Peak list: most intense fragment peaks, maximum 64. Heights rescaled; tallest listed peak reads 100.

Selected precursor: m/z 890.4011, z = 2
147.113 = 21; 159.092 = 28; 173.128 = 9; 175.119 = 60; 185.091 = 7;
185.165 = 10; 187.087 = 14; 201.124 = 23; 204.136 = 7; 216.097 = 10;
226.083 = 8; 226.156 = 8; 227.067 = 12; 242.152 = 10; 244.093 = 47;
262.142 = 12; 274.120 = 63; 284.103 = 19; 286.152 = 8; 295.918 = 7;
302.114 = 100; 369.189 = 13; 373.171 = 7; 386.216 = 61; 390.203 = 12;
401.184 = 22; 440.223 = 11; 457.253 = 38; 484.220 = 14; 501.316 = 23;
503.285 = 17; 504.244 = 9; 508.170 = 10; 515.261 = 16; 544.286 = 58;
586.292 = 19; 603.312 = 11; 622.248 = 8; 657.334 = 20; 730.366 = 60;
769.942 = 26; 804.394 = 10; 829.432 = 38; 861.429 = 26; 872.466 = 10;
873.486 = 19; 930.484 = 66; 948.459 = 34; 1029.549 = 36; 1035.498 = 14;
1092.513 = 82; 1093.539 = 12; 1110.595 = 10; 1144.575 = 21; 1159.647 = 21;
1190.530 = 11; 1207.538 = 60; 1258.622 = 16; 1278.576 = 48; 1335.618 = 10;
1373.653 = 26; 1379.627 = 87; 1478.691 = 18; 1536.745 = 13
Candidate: DWVTADGSSGFPAEANR (0.99)
Formula: C76H110N22O28
Monoisotopic mass: 1778.7860 Da
Precursor mass error: +0.9 ppm
Explained intensity: 48%
Order taken from the database: D1-W2, P12-N16
Fragment assignments: Imm-W (159.092); int. VT-CO (173.128); y1 (175.119); int. VT (201.124); int. ADG (244.093); a2 (274.120); b2-H2O (284.103); b2 (302.114); b3 (401.184); b4-H2O (484.220); y6 (657.334); y7 (804.394); y8 (861.429); y9 (948.459); y10 (1035.498); y11 (1092.513); y12 (1207.538); y13 (1278.576); y14 (1379.627); y15 (1478.691)

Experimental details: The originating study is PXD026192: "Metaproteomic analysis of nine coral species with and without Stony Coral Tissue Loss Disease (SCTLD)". The sample: organism: Pseudodiploria clivosa; material: coral nubbin (tissue with skeleton). Enzymatic digestion was performed using trypsin. MS instrument: Orbitrap Fusion Lumos.